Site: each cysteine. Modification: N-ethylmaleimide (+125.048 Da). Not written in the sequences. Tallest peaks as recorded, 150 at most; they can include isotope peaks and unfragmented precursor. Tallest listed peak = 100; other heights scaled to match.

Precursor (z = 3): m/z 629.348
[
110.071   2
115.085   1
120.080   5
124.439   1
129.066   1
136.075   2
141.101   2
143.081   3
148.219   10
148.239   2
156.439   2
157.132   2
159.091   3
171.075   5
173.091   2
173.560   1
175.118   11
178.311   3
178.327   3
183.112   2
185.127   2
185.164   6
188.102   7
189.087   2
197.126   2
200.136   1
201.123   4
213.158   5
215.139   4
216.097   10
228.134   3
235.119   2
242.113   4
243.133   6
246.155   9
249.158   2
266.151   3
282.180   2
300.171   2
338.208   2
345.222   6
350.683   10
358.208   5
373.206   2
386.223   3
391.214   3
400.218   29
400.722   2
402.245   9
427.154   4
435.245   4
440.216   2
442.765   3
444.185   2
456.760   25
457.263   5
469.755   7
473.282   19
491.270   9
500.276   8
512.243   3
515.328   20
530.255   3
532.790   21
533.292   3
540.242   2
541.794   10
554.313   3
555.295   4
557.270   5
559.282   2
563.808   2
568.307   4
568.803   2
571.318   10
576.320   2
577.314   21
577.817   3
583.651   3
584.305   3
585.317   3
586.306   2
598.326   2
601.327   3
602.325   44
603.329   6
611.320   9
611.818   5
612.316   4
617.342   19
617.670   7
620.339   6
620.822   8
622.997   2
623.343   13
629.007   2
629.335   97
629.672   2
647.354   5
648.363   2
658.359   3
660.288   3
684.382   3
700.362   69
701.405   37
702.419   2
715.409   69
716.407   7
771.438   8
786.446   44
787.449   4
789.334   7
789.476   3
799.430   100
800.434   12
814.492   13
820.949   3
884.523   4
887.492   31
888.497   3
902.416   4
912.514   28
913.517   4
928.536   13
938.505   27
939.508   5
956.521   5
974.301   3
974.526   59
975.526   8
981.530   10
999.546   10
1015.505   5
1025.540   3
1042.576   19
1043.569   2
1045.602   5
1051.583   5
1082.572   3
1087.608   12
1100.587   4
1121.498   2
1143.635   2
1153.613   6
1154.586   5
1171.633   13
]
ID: REATLEVLSTAIEQVAR, 0.99
PTMs: none | Monoisotopic mass: 1885.0269 Da | Cleavages seen: 12 of 16 | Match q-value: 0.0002 | Measured neutral mass: 1885.022 Da | Residues the ladder does not order: R1-L5
Marked peaks: y1 at 175.12, y2 at 246.16, y3 at 345.22, y4 at 473.28, y5 at 602.33, y6 at 715.41, y6^2+ at 358.21, y7 at 786.45, y8 at 887.49, y9 at 974.53, y10 at 1087.61, y12^2+ at 658.36, b5 at 571.32, b6 at 700.36, b6^2+ at 350.68, b7 at 799.43, b7^2+ at 400.22, b8 at 912.51, b8^2+ at 456.76, b9 at 999.55, b9^2+ at 500.28, b10 at 1100.59, b11 at 1171.63, b15^2+ at 820.95, y8-H2O^2+ at 435.25, y9-H2O at 956.52, b7-H2O^2+ at 391.21, b9-H2O at 981.53, b9-H2O^2+ at 491.27, b10-H2O^2+ at 541.79, b11-H2O at 1153.61, b11-H2O^2+ at 577.31, a7 at 771.44, a8 at 884.52, a11 at 1143.64, prec-H2O^3+ at 623.34, AI-CO internal at 157.13, ST-H2O internal at 171.08, AT internal at 173.09, LS-H2O internal at 183.11, AI internal at 185.13, VL-CO internal at 185.16, ST internal at 189.09, TL-H2O internal at 197.13, LS internal at 201.12, VL internal at 213.16, TL internal at 215.14, QV internal at 228.13, LE internal at 243.13, LSTA internal at 373.21, b7^2+ isotope at 400.72, b8^2+ isotope at 457.26, b11-H2O^2+ isotope at 577.82, y5 isotope at 603.33, y6 isotope at 716.41, y7 isotope at 787.45, b7 isotope at 800.43, y8 isotope at 888.50, b8 isotope at 913.52, y9 isotope at 975.53

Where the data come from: Organisms in this study: Yarrowia lipolytica and Rhodotorula toruloides. Recorded for this sample: strain: IFO0880; material: cells; method: label-free data-dependent acquisition, Orbitrap Fusion Lumos. The peptides come from proteins digested with trypsin. Fragmentation: HCD.